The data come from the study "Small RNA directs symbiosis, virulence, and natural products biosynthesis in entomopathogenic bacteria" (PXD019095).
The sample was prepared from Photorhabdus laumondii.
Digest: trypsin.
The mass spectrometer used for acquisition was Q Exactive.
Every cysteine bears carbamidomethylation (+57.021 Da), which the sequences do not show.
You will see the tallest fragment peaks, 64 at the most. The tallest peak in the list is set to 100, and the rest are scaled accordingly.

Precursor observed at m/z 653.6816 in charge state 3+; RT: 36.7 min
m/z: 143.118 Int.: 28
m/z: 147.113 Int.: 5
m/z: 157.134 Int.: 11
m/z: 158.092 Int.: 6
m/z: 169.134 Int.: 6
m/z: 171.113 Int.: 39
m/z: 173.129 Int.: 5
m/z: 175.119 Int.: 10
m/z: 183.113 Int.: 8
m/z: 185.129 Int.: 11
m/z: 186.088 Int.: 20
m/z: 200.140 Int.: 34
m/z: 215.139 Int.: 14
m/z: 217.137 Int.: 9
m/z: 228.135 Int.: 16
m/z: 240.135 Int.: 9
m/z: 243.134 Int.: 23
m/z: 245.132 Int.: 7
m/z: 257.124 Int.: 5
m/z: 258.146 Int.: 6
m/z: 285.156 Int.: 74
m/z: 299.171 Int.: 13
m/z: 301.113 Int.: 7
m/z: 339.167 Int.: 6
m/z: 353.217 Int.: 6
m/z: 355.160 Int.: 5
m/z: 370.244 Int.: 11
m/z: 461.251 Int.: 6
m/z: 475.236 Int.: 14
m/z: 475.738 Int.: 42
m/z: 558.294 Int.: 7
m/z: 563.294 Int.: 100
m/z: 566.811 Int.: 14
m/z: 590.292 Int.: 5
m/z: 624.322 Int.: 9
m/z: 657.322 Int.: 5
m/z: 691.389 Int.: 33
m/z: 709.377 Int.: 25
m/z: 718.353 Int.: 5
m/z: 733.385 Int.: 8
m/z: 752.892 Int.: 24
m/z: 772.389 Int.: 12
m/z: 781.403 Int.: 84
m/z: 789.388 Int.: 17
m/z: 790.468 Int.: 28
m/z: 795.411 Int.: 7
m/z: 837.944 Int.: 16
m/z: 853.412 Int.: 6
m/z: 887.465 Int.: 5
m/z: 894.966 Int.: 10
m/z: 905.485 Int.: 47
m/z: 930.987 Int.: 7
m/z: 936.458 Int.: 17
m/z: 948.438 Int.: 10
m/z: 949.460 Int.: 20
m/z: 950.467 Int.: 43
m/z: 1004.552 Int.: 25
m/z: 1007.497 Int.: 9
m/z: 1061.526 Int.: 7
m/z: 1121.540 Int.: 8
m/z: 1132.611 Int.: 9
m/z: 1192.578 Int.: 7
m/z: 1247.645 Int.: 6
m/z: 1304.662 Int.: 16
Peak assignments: 143.118 is a(2), 158.092 is y(1)-NH3, 171.113 is b(2), 175.119 is y(1), 186.088 is internal AN, 200.140 is internal NL-CO, 228.135 is internal NL, 240.135 is internal LGS-H2O, 258.146 is internal LGS, 285.156 is b(3), 299.171 is internal ANL, 301.113 is internal GDQ, 558.294 is y(10)-NH3(2+), 563.294 is y(5), 566.811 is y(10)(2+), 624.322 is y(11)(2+), 691.389 is y(6), 709.377 is y(13)(2+), 752.892 is y(14)(2+), 781.403 is y(15)(2+), 837.944 is y(16)(2+), 894.966 is y(17)(2+), 905.485 is y(8), 1004.552 is y(9), 1132.611 is y(10), 1247.645 is y(11), 1304.662 is y(12)
Candidates:
1. VANLGSLGDQVN[Deamidated]VKPGYAR (99%)
Mods: deamidation on N12
Calculated mass: 1958.0221 Da
Error: +0.4 ppm
Explained intensity: 62%
Backbone bonds with an ion: 13 of 18
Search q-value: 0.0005
Source protein: Large ribosomal subunit protein bL9 (rplI, Q7MYU9)
Protein positions: 9-27
Organism: Photorhabdus laumondii
Observed mass: 1958.023 Da
Order not shown by the fragments: V1-A2, N12-V13, P15-A18